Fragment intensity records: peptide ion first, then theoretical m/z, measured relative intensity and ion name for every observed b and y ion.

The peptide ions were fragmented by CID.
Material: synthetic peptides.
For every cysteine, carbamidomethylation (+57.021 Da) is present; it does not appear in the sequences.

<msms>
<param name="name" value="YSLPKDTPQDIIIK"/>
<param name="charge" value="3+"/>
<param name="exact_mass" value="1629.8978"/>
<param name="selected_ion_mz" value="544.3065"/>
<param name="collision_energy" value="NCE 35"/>
<mz_array>187.144 243.686 251.103 260.197 295.171 301.200 352.684 364.187 365.229 373.281 403.208 413.755 451.735 461.239 464.279 486.365 515.764 521.793 573.277 585.840 589.334 601.392 629.819 634.366 686.361 690.909 704.361 729.451 734.424 742.903 805.409 826.503 902.462 927.551 1030.520 1042.578 1145.547 1258.631</mz_array>
<intensity_array>0.01 0.01 0.09 0.01 0.01 0.01 0.01 0.01 0.01 0.01 0.01 0.14 0.01 0.07 0.01 0.03 0.04 0.02 0.02 0.03 0.01 0.05 0.02 1.00 0.03 0.70 0.01 0.03 0.31 0.01 0.05 0.03 0.01 0.01 0.01 0.01 0.01 0.01</intensity_array>
<assignment>"y(3)^2+" "y(4)^2+" "b(2)" "y(2)" "b(5)^2+" "y(5)^2+" "b(6)^2+" "b(3)" "y(6)^2+" "y(3)" "b(7)^2+" "y(7)^2+" "b(8)^2+" "b(4)" "y(8)^2+" "y(4)" "b(9)^2+" "y(9)^2+" "b(10)^2+" "y(10)^2+" "b(5)" "y(5)" "b(11)^2+" "y(11)^2+" "b(12)^2+" "y(12)^2+" "b(6)" "y(6)" "y(13)^2+" "b(13)^2+" "b(7)" "y(7)" "b(8)" "y(8)" "b(9)" "y(9)" "b(10)" "b(11)"</assignment>
</msms>

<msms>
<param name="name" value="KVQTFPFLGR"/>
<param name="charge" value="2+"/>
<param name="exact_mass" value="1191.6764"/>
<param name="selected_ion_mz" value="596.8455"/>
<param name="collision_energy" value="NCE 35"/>
<mz_array>175.119 228.171 232.140 295.176 345.224 351.203 356.229 368.711 424.737 457.277 481.279 483.264 492.293 532.798 589.346 604.345 701.398 736.414 837.462 848.466 961.551 965.520 1018.572 1064.589</mz_array>
<intensity_array>0.01 0.10 0.06 0.06 0.04 0.01 0.05 0.01 0.01 0.05 0.01 0.03 0.04 0.04 1.00 0.08 0.01 0.37 0.62 0.01 0.04 0.83 0.03 0.43</intensity_array>
<assignment>"y(1)" "b(2)" "y(2)" "y(5)^2+" "y(3)" "b(6)^2+" "b(3)" "y(6)^2+" "b(7)^2+" "b(4)" "b(8)^2+" "y(8)^2+" "y(4)" "y(9)^2+" "y(5)" "b(5)" "b(6)" "y(6)" "y(7)" "b(7)" "b(8)" "y(8)" "b(9)" "y(9)"</assignment>
</msms>

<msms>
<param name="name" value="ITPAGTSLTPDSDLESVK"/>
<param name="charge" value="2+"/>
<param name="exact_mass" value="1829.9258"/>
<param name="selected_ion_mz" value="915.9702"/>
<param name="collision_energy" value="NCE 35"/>
<mz_array>312.192 333.213 383.229 440.250 462.256 495.243 541.298 545.767 575.340 602.309 628.330 690.367 696.349 724.859 741.414 760.378 777.399 808.904 842.462 859.428 892.426 939.515 989.479 1054.542 1090.526 1141.573 1203.610 1256.600 1290.642 1369.685 1391.690 1448.712 1498.727 1519.749 1585.759 1616.801 1684.828</mz_array>
<intensity_array>0.01 0.01 0.01 0.01 0.01 0.01 0.01 0.01 0.01 0.01 0.04 0.01 0.01 0.01 0.07 0.01 0.01 1.00 0.10 0.04 0.03 0.01 0.30 0.01 0.21 0.01 0.06 0.01 0.07 0.01 0.02 0.03 0.01 0.01 0.01 0.01 0.03</intensity_array>
<assignment>"b(3)" "y(3)" "b(4)" "b(5)" "y(4)" "y(9)^2+" "b(6)" "y(10)^2+" "y(5)" "y(11)^2+" "b(7)" "y(6)" "y(13)^2+" "y(14)^2+" "b(8)" "y(15)^2+" "y(7)" "y(16)^2+" "b(9)" "y(17)^2+" "y(8)" "b(10)" "y(9)" "b(11)" "y(10)" "b(12)" "y(11)" "b(13)" "y(12)" "b(14)" "y(13)" "y(14)" "b(15)" "y(15)" "b(16)" "y(16)" "b(17)"</assignment>
</msms>

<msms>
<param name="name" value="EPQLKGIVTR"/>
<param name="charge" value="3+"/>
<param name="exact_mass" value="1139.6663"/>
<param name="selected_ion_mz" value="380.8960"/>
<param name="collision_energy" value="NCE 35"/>
<mz_array>138.587 175.119 188.121 227.103 244.663 273.174 276.167 327.184 337.221 355.161 375.235 393.763 433.261 457.793 468.245 488.319 506.319 545.341 596.340</mz_array>
<intensity_array>0.01 0.02 0.21 0.01 0.03 0.06 0.15 0.01 0.30 0.01 1.00 0.20 0.01 0.04 0.01 0.04 0.01 0.04 0.01</intensity_array>
<assignment>"y(2)^2+" "y(1)" "y(3)^2+" "b(2)" "y(4)^2+" "y(5)^2+" "y(2)" "b(6)^2+" "y(6)^2+" "b(3)" "y(3)" "y(7)^2+" "b(8)^2+" "y(8)^2+" "b(4)" "y(4)" "y(9)^2+" "y(5)" "b(5)"</assignment>
</msms>

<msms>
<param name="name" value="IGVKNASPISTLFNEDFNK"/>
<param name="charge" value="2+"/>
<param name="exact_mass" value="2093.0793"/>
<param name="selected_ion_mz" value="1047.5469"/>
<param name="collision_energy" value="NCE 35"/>
<mz_array>398.276 408.224 484.282 512.319 523.251 534.806 564.272 583.356 591.348 652.294 664.330 670.388 712.856 756.372 766.337 767.441 786.425 843.938 880.525 912.960 913.405 917.473 962.494 967.557 991.005 1026.489 1068.605 1127.537 1181.689 1214.569 1327.653 1328.757 1424.706 1442.800 1511.738 1571.843 1582.775 1686.870 1696.818 1824.913 1833.938 1947.981 1981.003</mz_array>
<intensity_array>0.02 0.11 0.01 0.06 0.09 0.01 0.02 0.13 0.01 0.13 0.01 0.28 0.01 0.01 0.21 0.09 0.02 0.03 0.26 0.67 0.67 0.03 0.14 0.10 0.16 0.23 0.06 0.13 0.23 0.37 0.04 0.18 1.00 0.08 0.52 0.11 0.21 0.23 0.34 0.01 0.04 0.01 0.01</intensity_array>
<assignment>"b(4)" "y(3)" "b(10)^2+" "b(5)" "y(4)" "b(11)^2+" "y(9)^2+" "b(6)" "b(12)^2+" "y(5)" "y(11)^2+" "b(7)" "y(12)^2+" "y(13)^2+" "y(6)" "b(8)" "b(15)^2+" "b(16)^2+" "b(9)" "y(16)^2+" "y(7)" "b(17)^2+" "y(17)^2+" "b(10)" "y(18)^2+" "y(8)" "b(11)" "y(9)" "b(12)" "y(10)" "y(11)" "b(13)" "y(12)" "b(14)" "y(13)" "b(15)" "y(14)" "b(16)" "y(15)" "y(16)" "b(17)" "b(18)" "y(18)"</assignment>
</msms>

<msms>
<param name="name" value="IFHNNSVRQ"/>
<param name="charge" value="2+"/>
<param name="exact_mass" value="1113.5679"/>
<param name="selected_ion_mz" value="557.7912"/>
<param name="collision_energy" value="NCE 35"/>
<mz_array>245.143 261.160 303.178 357.172 359.186 398.219 402.246 427.715 484.757 489.278 501.249 512.262 603.321 626.305 713.337 717.364 812.405 854.423 968.506 1001.491</mz_array>
<intensity_array>0.01 0.02 0.05 0.01 0.01 0.11 0.02 1.00 0.20 0.05 0.14 0.05 0.09 0.03 0.01 0.26 0.03 0.12 0.03 0.01</intensity_array>
<assignment>"y(4)^2+" "b(2)" "y(2)" "b(6)^2+" "y(6)^2+" "b(3)" "y(3)" "y(7)^2+" "b(8)^2+" "y(4)" "y(8)^2+" "b(4)" "y(5)" "b(5)" "b(6)" "y(6)" "b(7)" "y(7)" "b(8)" "y(8)"</assignment>
</msms>

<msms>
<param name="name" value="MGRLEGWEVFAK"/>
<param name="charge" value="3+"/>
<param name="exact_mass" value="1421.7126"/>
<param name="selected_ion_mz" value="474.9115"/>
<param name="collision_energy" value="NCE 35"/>
<mz_array>147.113 173.089 183.113 189.069 218.150 229.631 232.647 294.152 297.168 322.663 345.170 365.218 390.208 415.703 418.719 464.287 529.758 539.782 587.297 593.329 603.292 617.833 638.811 644.318 646.343 779.409 830.398 836.430 959.440 965.473 1058.509 1078.557 1205.577</mz_array>
<intensity_array>0.01 0.01 0.01 0.01 0.02 0.01 0.01 0.03 0.01 0.01 0.01 0.09 0.06 0.21 0.03 0.23 0.05 0.01 0.08 0.30 0.01 0.02 0.04 0.06 1.00 0.02 0.05 0.04 0.02 0.01 0.01 0.01 0.01</intensity_array>
<assignment>"y(1)" "b(3)^2+" "y(3)^2+" "b(2)" "y(2)" "b(4)^2+" "y(4)^2+" "b(5)^2+" "y(5)^2+" "b(6)^2+" "b(3)" "y(3)" "y(6)^2+" "b(7)^2+" "y(7)^2+" "y(4)" "b(9)^2+" "y(9)^2+" "b(5)" "y(5)" "b(10)^2+" "y(10)^2+" "b(11)^2+" "b(6)" "y(11)^2+" "y(6)" "b(7)" "y(7)" "b(8)" "y(8)" "b(9)" "y(9)" "b(10)"</assignment>
</msms>